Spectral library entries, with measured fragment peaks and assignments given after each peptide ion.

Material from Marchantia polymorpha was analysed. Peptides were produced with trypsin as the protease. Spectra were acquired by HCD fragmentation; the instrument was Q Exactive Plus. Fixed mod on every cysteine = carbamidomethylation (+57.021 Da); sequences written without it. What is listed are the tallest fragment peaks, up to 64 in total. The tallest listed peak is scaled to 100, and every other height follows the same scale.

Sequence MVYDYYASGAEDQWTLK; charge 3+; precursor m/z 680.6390
101.071 [7][immonium Q]  102.055 [9][immonium E]  104.053 [13][immonium M]  129.066 [7][internal GA]  129.102 [8][y1-H2O]  130.065 [6]  130.086 [9][y1-NH3]  136.075 [100][immonium Y]
145.060 [8][internal SG]  147.112 [23][y1]  158.099 [14]  159.091 [8][immonium W]  173.092 [4][internal AE-CO]  198.087 [4][internal ASG-H2O]  201.086 [5][internal AE]  203.121 [52][a2]
216.097 [7][internal ASG]  231.116 [23][b2]  235.143 [34][internal VY-CO]  244.092 [5][internal DQ]  259.092 [6]  260.196 [17][y2]  263.138 [19][internal VY]  279.097 [14][internal YD]
293.112 [6]  299.138 [6][internal YY-CO]  327.132 [7][internal YY]  358.160 [5]  361.243 [20][y3]  378.165 [6][internal VYD]  392.179 [6]  394.179 [4][b3]
398.171 [5][internal YYA]  422.155 [6]  442.160 [18][internal YDY]  456.317 [28]  488.198 [6]  509.205 [14][b4]  513.196 [7][internal DYYA]  521.222 [8]
547.323 [16][y4]  555.385 [7]  573.201 [5]  626.422 [12]  644.273 [7][a5]  658.358 [6][y5-NH3]  672.268 [18][b5]  675.379 [11][y5]
739.505 [12]  740.508 [19]  790.411 [27][y6]  835.332 [9][b6]  838.573 [5]  839.576 [8]  901.437 [6][y7-H2O]  919.449 [28][y7]
967.616 [4]  968.620 [9]  990.488 [10][y8]  1047.509 [17][y9]  1097.661 [12]  1134.538 [18][y10]  1187.565 [4][y11-H2O]  1205.577 [7][y11]
Certainty: 99%

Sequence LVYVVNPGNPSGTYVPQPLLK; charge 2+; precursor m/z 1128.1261
136.075 [16][immonium Y]  144.414 [5]  174.206 [6]  185.164 [6][a2]  213.159 [26][b2]  226.118 [6][internal PQ]  235.143 [14][internal VY-CO]  260.197 [5][y2]
263.138 [21][internal VY]  265.154 [6]  269.124 [12][internal NPG]  312.227 [7]  313.185 [5][internal VVN]  327.201 [6]  331.201 [6]  362.207 [19][internal VYV]
376.222 [63][b3]  383.166 [9][internal NPGN]  411.295 [4]  436.255 [5][internal PQPL]  447.296 [22][a4]  461.275 [8][internal VYVV]  470.333 [38][y4]  475.290 [64][b4]
476.245 [6]  490.265 [4]  544.313 [6]  546.364 [7][a5]  549.338 [7][internal PQPLL]  572.306 [8]  574.359 [24][b5]  575.278 [5]
589.332 [10]  596.351 [5]  605.292 [6][internal PSGTYV]  643.381 [11]  650.365 [4][y12^2+]  660.410 [4][a6]  671.374 [10][b6-NH3]  688.400 [15][b6]
695.443 [100][y6]  784.426 [28][y15^2+]  794.510 [13][y7]  837.423 [4]  841.445 [12][y16^2+]  856.376 [5]  873.408 [12]  911.506 [5]
921.587 [4]  939.492 [5][b9-NH3]  956.517 [6][b9]  957.574 [7][y8]  987.451 [5]  1098.521 [5]  1115.644 [8][y10]  1119.624 [4]
1202.679 [5][y11]  1299.728 [75][y12]  1413.768 [7][y13]  1470.795 [9][y14]  1567.845 [87][y15]  1590.920 [16]  1681.888 [28][y16]  1780.959 [11][y17]
Certainty: 99%

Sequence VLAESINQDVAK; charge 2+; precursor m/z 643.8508
101.071 [6][immonium Q]  102.055 [7][immonium E]  119.393 [4]  129.102 [16][y1-H2O]  130.086 [7][y1-NH3]  136.076 [8]  147.113 [19][y1]  155.081 [7]
157.133 [8][internal LA-CO]  159.091 [72]  173.092 [12][internal AE-CO]  175.119 [19]  185.054 [4]  185.129 [11][internal LA]  185.164 [100][a2]  199.180 [8]
201.087 [17][internal AE]  201.123 [4][y2-NH3]  213.050 [4]  213.159 [71][b2]  213.179 [4]  218.150 [12][y2]  226.154 [4]  228.134 [5][internal IN]
230.077 [20]  244.165 [5]  258.161 [10]  260.197 [6]  270.109 [5][internal AES-H2O]  272.124 [4]  284.195 [17][b3]  288.118 [6][internal AES]
317.219 [6][y3]  328.185 [7]  358.134 [5][internal NQD]  383.191 [6]  385.205 [5]  385.248 [4]  388.161 [7]  399.133 [4]
414.246 [16]  416.154 [17]  432.243 [4][y4]  470.204 [5]  498.338 [5]  499.339 [5]  528.289 [15]  547.281 [6]
551.256 [4]  560.307 [6][y5]  637.988 [5]  657.329 [14]  674.345 [24][y6]  754.348 [5]  771.372 [65]  787.426 [12][y7]
853.410 [4]  870.442 [39]  874.460 [49][y8]  985.489 [6][y9-H2O]  1003.502 [28][y9]  1056.511 [9]  1074.542 [71][y10]  1187.620 [6][y11]
Certainty: 99%

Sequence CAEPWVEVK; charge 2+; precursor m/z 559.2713
102.055 [14][immonium E]  113.071 [12]  120.081 [10]  129.102 [14][y1-H2O]  130.086 [11][y1-NH3]  133.043 [27][a1]  136.076 [9]  141.066 [23]
141.102 [9]  147.112 [23][y1]  159.058 [4]  159.091 [6][immonium W]  169.097 [17]  173.128 [4]  175.119 [7]  183.149 [12]
187.053 [15]  201.123 [5][internal VE-CO]  204.080 [87][a2]  211.143 [21]  215.048 [12]  229.117 [5][internal VE]  232.074 [86][b2]  246.155 [7]
246.180 [23][y2]  256.144 [7][internal PW-CO]  270.145 [4]  276.166 [6]  282.180 [7]  284.138 [22][internal PW]  333.121 [4][a3]  341.218 [5]
343.107 [7][b3-H2O]  357.212 [15][y3-H2O]  361.116 [60][b3]  375.223 [16][y3]  379.215 [15][y6^2+]  383.207 [15][internal PWV]  395.169 [6]  415.197 [5][internal WVE]
418.218 [42]  453.737 [4]  466.244 [7]  474.289 [20][y4]  481.202 [4]  484.251 [4]  494.241 [9]  502.261 [7]
512.249 [30][internal EPWV]  550.265 [9][precursor-H2O^2+]  611.316 [12][internal PWVEV]  623.277 [5]  641.294 [4]  660.371 [12][y5]  684.362 [4]  738.374 [7]
757.422 [100][y6]  831.430 [6]  835.429 [39]  868.454 [22][y7-H2O]  886.463 [27][y7]  906.465 [17]  957.501 [12][y8]  1003.508 [4]
Certainty: 99%

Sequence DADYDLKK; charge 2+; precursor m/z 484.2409
101.071 [2]  102.055 [2]  112.087 [2]  114.055 [2]  120.081 [67]  128.082 [3]  129.066 [2]  129.102 [34][y1-H2O]
130.086 [9][y1-NH3]  136.076 [17][immonium Y]  141.066 [11]  143.118 [5]  147.112 [17][y1]  157.061 [2]  159.076 [99][a2]  169.061 [2][b2-H2O]
171.112 [5]  173.092 [2]  175.119 [13]  187.071 [51][b2]  187.088 [2]  201.122 [3]  212.103 [2]  230.113 [2]
233.164 [70]  240.097 [3]  242.185 [7][internal LK]  251.102 [9][internal DY-CO]  257.198 [3][y2-H2O]  261.159 [9]  267.062 [2]  272.128 [2]
272.171 [53]  275.208 [15][y2]  279.097 [5][internal DY]  284.087 [2][b3-H2O]  288.202 [3]  289.161 [8]  302.097 [15][b3]  333.693 [5][y5^2+]
357.212 [4][internal DLK]  388.290 [11][y3]  391.208 [8][y6^2+]  394.124 [20][internal DYD]  418.203 [11]  426.725 [14][y7^2+]  465.163 [2][b4]  475.233 [3][precursor-H2O^2+]
475.731 [4][precursor-NH3^2+]  503.319 [13][y4]  507.201 [4]  533.230 [3]  580.187 [3][b5]  620.263 [8]  666.382 [27][y5]  689.285 [3]
690.268 [4]  707.294 [100]  763.396 [3][y6-H2O]  764.386 [4][y6-NH3]  781.407 [51][y6]  820.383 [7]  852.439 [3][y7]  862.428 [2]
Certainty: 99%